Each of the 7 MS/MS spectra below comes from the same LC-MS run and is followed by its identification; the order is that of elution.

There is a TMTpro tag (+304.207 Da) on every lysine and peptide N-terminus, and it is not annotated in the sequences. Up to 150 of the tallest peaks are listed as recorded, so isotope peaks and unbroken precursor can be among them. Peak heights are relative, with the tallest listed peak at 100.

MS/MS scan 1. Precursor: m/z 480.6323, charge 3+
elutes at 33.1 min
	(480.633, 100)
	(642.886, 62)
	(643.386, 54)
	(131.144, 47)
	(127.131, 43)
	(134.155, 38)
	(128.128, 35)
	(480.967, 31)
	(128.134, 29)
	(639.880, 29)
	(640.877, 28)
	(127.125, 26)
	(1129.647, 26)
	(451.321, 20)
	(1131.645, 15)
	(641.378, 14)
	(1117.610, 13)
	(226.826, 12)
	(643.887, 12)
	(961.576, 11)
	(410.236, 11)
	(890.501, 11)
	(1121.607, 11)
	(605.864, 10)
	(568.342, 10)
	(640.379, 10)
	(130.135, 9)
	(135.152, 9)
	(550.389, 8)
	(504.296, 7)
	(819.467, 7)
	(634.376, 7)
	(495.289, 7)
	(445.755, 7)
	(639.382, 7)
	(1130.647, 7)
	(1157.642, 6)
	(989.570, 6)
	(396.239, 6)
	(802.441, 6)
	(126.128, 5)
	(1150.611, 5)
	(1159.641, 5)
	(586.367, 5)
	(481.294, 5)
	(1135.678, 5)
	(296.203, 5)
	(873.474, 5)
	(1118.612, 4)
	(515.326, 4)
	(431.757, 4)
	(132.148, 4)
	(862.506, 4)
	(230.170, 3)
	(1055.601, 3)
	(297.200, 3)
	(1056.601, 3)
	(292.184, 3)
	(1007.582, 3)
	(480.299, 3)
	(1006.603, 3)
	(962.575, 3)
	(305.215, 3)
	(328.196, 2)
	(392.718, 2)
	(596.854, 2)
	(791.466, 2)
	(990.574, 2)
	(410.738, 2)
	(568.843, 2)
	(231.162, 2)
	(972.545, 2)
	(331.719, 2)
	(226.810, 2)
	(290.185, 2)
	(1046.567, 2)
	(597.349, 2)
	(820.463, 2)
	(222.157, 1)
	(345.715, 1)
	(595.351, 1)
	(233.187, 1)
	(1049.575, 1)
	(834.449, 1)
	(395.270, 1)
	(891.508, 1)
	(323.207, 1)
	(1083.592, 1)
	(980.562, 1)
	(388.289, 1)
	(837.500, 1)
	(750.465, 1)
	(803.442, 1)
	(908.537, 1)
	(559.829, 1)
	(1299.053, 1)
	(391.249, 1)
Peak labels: y1 +K at 451.321, y2 +V at 550.389, y4 +EA at 750.465, y5 +S at 837.500, y6 +A at 908.537, b1 2+ +R at 231.162, b4 2+ +AAS at 345.715, b5 +E at 819.467, b5 2+ at 410.236, b6 +A at 890.501, b6 2+ at 445.755, b7 +V at 989.570, b7 2+ at 495.289, b2-NH3 at 515.326, b3-NH3 at 586.367, b5-NH3 at 802.441, b6-NH3 at 873.474, b7-NH3 at 972.545, a5 at 791.466, a6 at 862.506, a7 at 961.576, p 3+ at 480.633, whole tag at 305.215, reporter ion at 126.128, reporter ion at 127.125, reporter ion at 127.131, reporter ion at 128.128, reporter ion at 128.134, reporter ion at 130.135, reporter ion at 131.144, reporter ion at 132.148, reporter ion at 134.155, reporter ion at 135.152, b5 2+ isotope at 410.738, p 3+ isotope at 480.967, b5-NH3 isotope at 803.442, b5 isotope at 820.463, b6 isotope at 891.508, a7 isotope at 962.575, b7 isotope at 990.574
Peptide call: RAASEAVK
Estimated confidence: near certain
Theoretical neutral mass: 1438.8753 Da; Measured neutral mass: 1438.875 Da; Residues whose order the peaks leave open: none

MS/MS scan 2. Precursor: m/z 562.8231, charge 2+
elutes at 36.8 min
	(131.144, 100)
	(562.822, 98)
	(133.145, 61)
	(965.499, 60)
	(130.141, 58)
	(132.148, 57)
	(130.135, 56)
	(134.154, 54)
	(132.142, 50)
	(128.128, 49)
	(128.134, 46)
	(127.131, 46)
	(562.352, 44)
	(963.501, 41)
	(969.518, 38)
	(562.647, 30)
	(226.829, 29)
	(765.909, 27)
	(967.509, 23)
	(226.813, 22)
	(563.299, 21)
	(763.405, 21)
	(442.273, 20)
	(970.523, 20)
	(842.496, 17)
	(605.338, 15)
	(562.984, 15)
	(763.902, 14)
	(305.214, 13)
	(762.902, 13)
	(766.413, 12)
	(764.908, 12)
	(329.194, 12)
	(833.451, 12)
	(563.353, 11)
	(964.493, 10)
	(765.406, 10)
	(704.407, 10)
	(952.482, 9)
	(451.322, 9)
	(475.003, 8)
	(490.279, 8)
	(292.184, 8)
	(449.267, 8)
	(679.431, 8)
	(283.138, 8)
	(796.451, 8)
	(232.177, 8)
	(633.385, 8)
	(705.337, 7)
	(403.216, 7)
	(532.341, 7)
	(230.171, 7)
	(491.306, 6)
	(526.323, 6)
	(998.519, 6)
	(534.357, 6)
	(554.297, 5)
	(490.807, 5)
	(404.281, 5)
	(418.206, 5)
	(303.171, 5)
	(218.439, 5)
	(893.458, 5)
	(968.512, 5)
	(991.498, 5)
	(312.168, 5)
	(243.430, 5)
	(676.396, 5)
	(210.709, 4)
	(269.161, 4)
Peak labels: y3 +PGR at 329.194, b1 +V at 404.281, b2 +Q at 532.341, b3 +T at 633.385, b4 +Y at 796.451, y3-NH3 at 312.168, p 2+ at 562.822, whole tag at 305.214, reporter ion at 127.131, reporter ion at 128.128, reporter ion at 128.134, reporter ion at 130.135, reporter ion at 130.141, reporter ion at 131.144, reporter ion at 132.142, reporter ion at 132.148, reporter ion at 133.145, reporter ion at 134.154
Peptide call: VQTYPGR
Estimated confidence: very likely
Theoretical neutral mass: 1123.6310 Da; Measured neutral mass: 1123.632 Da; Residues whose order the peaks leave open: P5-R7

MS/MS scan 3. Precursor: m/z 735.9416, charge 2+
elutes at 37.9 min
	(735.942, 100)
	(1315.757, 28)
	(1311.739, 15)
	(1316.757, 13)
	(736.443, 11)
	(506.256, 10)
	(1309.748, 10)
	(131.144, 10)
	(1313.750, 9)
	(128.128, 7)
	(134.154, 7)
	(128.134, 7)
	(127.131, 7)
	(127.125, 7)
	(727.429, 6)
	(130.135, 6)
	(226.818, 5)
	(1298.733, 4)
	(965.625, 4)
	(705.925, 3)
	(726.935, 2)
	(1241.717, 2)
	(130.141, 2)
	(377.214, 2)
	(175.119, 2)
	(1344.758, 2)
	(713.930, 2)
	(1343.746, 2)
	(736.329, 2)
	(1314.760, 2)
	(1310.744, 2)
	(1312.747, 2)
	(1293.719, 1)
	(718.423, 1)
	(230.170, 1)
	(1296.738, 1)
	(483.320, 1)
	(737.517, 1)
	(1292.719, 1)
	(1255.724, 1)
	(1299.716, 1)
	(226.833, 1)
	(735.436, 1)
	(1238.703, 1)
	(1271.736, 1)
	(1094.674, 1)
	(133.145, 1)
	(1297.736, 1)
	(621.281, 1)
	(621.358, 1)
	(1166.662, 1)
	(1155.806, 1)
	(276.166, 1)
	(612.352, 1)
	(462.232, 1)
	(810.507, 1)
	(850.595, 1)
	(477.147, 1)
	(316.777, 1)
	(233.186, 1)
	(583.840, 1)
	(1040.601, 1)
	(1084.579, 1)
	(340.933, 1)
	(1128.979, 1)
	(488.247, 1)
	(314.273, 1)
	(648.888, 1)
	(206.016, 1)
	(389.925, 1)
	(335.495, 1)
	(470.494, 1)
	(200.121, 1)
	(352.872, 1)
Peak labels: y1 +R at 175.119, y2 +T at 276.166, y3 +T at 377.214, y4 +E at 506.256, y5 +D at 621.281, b2 +KL at 850.595, b3 +D at 965.625, b4 +E at 1094.674, b6 2+ +TT at 648.888, y4-H2O at 488.247, p-H2O 2+ at 726.935, p-NH3 2+ at 727.429, p 2+ at 735.942, reporter ion at 127.125, reporter ion at 127.131, reporter ion at 128.128, reporter ion at 128.134, reporter ion at 130.135, reporter ion at 130.141, reporter ion at 131.144, reporter ion at 133.145, reporter ion at 134.154, p 2+ isotope at 736.443
Peptide call: KLDETTR
Estimated confidence: near certain
Theoretical neutral mass: 1469.8699 Da; Measured neutral mass: 1469.869 Da; Residues whose order the peaks leave open: K1-L2

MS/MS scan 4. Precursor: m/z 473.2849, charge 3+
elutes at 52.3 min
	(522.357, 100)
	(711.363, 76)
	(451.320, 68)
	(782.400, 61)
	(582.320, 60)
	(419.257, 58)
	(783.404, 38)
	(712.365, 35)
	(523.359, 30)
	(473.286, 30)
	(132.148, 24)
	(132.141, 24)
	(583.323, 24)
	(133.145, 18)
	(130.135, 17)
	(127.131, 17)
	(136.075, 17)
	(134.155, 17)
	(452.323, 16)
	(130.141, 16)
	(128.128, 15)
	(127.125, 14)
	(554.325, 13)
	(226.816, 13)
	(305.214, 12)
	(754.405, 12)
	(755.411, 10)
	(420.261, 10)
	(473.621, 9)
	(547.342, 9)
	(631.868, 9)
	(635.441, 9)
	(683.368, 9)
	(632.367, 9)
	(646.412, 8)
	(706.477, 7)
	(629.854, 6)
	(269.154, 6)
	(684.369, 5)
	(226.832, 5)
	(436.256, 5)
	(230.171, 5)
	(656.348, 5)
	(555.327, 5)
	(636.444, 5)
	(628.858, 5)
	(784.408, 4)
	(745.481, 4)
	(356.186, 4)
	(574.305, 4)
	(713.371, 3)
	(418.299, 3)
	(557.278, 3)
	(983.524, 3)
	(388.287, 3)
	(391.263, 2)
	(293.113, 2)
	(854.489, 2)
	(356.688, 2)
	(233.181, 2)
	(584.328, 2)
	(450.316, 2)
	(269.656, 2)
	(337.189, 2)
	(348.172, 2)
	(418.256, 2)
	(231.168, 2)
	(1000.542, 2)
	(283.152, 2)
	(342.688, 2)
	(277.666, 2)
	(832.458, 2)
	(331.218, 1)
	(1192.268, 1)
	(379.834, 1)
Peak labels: y2 +RR at 331.218, y4 +NE at 574.305, y5 2+ +V at 337.189, y7 2+ +VV at 436.256, y8 +E at 1000.542, b1 +L at 418.299, b2 +E at 547.342, b3 +V at 646.412, b4 +V at 745.481, y4-NH3 at 557.278, y5-NH3 at 656.348, y7-NH3 at 854.489, y8-NH3 at 983.524, p 3+ at 473.286, whole tag at 305.214, reporter ion at 127.125, reporter ion at 127.131, reporter ion at 128.128, reporter ion at 130.135, reporter ion at 130.141, reporter ion at 132.141, reporter ion at 132.148, reporter ion at 133.145, reporter ion at 134.155, p 3+ isotope at 473.621
Peptide call: LEVVVNERR
Estimated confidence: very likely
Theoretical neutral mass: 1416.8374 Da; Measured neutral mass: 1416.833 Da; Residues whose order the peaks leave open: N6-E7
Further peaks fit a co-eluting peptide: NYEAIAK (3+, m/z 472.95): y1 at 451.320, y2 at 522.357, b2 at 582.320, y3 at 635.441, y4 at 706.477, b3 at 711.363, b4 at 782.400

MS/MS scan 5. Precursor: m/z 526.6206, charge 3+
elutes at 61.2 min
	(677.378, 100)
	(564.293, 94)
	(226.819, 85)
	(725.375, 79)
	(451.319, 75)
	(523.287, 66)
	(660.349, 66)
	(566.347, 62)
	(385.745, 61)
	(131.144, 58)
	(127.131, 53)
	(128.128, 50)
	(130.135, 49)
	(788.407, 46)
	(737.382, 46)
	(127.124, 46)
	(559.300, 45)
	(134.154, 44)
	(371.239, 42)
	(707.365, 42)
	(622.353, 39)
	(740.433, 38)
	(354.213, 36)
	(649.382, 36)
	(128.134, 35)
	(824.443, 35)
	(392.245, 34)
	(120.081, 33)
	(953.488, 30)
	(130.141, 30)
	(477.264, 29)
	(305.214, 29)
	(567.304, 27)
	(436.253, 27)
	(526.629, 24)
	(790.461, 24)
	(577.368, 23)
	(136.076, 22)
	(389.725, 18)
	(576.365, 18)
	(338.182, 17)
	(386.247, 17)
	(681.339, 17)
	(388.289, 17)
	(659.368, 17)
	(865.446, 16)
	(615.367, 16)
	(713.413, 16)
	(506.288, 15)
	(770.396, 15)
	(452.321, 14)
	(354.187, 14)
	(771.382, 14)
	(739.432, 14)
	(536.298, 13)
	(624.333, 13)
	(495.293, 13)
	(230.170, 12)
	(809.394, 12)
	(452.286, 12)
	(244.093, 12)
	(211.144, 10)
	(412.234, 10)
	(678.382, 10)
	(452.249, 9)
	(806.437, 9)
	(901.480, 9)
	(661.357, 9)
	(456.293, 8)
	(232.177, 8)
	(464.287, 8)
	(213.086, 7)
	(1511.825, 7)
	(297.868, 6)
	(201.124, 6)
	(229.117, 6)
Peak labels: y1 +K at 451.319, y2 +D at 566.347, y3 +F at 713.413, b1 +S at 392.245, b2 +M at 523.287, b3 +V at 622.353, b4 +D at 737.382, b5 +Q at 865.446, y4-NH3 at 824.443, y4-H2O 2+ at 412.234, a2 at 495.293, immonium F at 120.081, whole tag at 305.214, reporter ion at 127.124, reporter ion at 127.131, reporter ion at 128.128, reporter ion at 128.134, reporter ion at 130.135, reporter ion at 130.141, reporter ion at 131.144, reporter ion at 134.154, y1 isotope at 452.321
Peptide call: SMVDQFDK
Estimated confidence: near certain
Theoretical neutral mass: 1576.8416 Da; Measured neutral mass: 1576.840 Da; Residues whose order the peaks leave open: none

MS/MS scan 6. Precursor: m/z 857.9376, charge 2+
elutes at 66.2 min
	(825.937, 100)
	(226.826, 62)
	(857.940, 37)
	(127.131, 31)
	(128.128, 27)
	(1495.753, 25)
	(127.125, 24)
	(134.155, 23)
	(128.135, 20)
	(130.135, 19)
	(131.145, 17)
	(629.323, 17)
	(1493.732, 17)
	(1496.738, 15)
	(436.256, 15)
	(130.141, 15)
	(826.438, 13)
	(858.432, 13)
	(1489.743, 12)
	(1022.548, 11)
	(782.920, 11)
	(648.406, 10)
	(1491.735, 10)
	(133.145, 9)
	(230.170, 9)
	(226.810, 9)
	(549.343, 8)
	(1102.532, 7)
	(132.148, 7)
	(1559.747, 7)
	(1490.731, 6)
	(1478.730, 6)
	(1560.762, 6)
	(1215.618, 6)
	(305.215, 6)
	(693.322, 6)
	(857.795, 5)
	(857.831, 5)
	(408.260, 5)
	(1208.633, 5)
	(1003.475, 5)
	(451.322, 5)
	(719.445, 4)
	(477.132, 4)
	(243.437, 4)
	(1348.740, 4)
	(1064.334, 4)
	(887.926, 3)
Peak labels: y5 at 693.322, b1 +M at 436.256, b2 +L at 549.343, b3 +V at 648.406, b4 +A at 719.445, b7 +TSD at 1022.548, y5-CH4SO at 629.323, y9-CH4SO at 1003.475, y10-CH4SO at 1102.532, y11-CH4SO at 1215.618, a1 at 408.260, p-CH4SO 2+ at 825.937, p 2+ at 857.940, whole tag at 305.215, reporter ion at 127.125, reporter ion at 127.131, reporter ion at 128.128, reporter ion at 128.135, reporter ion at 130.135, reporter ion at 130.141, reporter ion at 131.145, reporter ion at 132.148, reporter ion at 133.145, reporter ion at 134.155, p-CH4SO 2+ isotope at 826.438
Peptide call: MLVATSDLEM(ox)ER
Estimated confidence: very likely
Theoretical neutral mass: 1713.8602 Da; Measured neutral mass: 1713.861 Da; Residues whose order the peaks leave open: T5-D7, L8-R12

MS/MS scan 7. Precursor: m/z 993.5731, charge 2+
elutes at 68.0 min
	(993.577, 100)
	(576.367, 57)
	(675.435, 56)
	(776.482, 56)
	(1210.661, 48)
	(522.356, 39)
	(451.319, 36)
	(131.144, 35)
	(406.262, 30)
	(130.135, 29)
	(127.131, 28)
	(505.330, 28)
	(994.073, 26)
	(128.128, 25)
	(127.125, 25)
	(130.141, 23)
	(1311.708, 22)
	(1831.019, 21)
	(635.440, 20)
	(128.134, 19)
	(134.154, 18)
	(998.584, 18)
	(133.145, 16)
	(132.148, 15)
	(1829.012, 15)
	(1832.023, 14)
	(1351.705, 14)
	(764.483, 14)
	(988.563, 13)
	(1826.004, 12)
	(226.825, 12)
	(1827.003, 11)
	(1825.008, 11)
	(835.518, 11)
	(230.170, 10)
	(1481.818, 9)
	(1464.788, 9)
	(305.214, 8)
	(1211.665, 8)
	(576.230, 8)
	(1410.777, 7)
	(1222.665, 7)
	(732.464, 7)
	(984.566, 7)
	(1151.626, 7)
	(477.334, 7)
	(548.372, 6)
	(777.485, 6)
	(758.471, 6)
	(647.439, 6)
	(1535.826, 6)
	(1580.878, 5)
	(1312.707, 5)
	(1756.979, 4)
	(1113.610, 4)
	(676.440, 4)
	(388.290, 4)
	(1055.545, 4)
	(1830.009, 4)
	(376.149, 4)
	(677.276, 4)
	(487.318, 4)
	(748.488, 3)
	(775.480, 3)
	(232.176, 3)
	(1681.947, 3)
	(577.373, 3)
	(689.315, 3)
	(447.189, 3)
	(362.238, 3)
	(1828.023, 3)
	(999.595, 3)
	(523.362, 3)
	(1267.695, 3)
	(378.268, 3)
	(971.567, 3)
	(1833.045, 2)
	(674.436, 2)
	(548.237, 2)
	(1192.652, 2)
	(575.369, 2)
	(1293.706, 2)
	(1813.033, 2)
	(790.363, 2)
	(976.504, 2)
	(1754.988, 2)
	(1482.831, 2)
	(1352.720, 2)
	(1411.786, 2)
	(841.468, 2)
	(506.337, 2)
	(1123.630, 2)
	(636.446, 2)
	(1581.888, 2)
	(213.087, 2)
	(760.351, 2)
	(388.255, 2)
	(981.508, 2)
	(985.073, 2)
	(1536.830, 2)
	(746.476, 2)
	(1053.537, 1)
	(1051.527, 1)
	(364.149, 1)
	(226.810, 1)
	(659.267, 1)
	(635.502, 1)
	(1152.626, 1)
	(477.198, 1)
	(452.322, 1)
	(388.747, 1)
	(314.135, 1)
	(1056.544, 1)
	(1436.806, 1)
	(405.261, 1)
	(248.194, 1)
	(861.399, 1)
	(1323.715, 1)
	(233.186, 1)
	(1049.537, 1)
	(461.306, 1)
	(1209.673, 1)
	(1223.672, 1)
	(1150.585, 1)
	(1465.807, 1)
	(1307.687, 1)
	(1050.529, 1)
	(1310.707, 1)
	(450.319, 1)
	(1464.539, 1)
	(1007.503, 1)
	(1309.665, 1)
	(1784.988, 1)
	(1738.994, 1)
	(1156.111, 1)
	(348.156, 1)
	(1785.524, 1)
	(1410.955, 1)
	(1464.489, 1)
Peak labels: y1 +K at 451.319, y2 +A at 522.356, y3 +I at 635.440, y4 +E at 764.483, y5 +A at 835.518, y6 +Y at 998.584, y7 +D at 1113.610, y8 +P at 1210.661, y9 +T at 1311.708, y10 +V at 1410.777, y11 +A at 1481.818, y12 +V at 1580.878, b1 +T at 406.262, b2 +V at 505.330, b3 +A at 576.367, b4 +V at 675.435, b5 +T at 776.482, b7 +PD at 988.563, b8 +Y at 1151.626, b9 +A at 1222.665, b10 +E at 1351.705, b11 +I at 1464.788, b12 +A at 1535.826, y4-H2O at 746.476, y8-H2O at 1192.652, y9-H2O at 1293.706, b2-H2O at 487.318, b5-H2O at 758.471, a1 at 378.268, a2 at 477.334, a3 at 548.372, a4 at 647.439, a5 at 748.488, a8 at 1123.630, a10 at 1323.715, p-H2O 2+ at 984.566, p 2+ at 993.577, internal PD at 213.087, internal TPD at 314.135, internal YAE at 364.149, internal PDY at 376.149, internal PDYA at 447.189, internal TPDY at 477.198, internal PDYAE at 576.230, internal PDYAEI at 689.315, whole tag at 305.214, reporter ion at 127.125, reporter ion at 127.131, reporter ion at 128.128, reporter ion at 128.134, reporter ion at 130.135, reporter ion at 130.141, reporter ion at 131.144, reporter ion at 132.148, reporter ion at 133.145, reporter ion at 134.154, y1 isotope at 452.322, b2 isotope at 506.337, y2 isotope at 523.362, b3 isotope at 577.373, y3 isotope at 636.446, b4 isotope at 676.440, b5 isotope at 777.485, p-H2O 2+ isotope at 985.073, p 2+ isotope at 994.073, y6 isotope at 999.595, b8 isotope at 1152.626, y8 isotope at 1211.665, b9 isotope at 1223.672, y9 isotope at 1312.707, y10 isotope at 1411.786, y11 isotope at 1482.831, b12 isotope at 1536.830, y12 isotope at 1581.888
Peptide call: TVAVTPDYAEIAK
Estimated confidence: near certain
Theoretical neutral mass: 1985.1330 Da; Measured neutral mass: 1985.132 Da; Residues whose order the peaks leave open: none

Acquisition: The digesting enzyme was trypsin. The spectra were recorded on Orbitrap Fusion Lumos.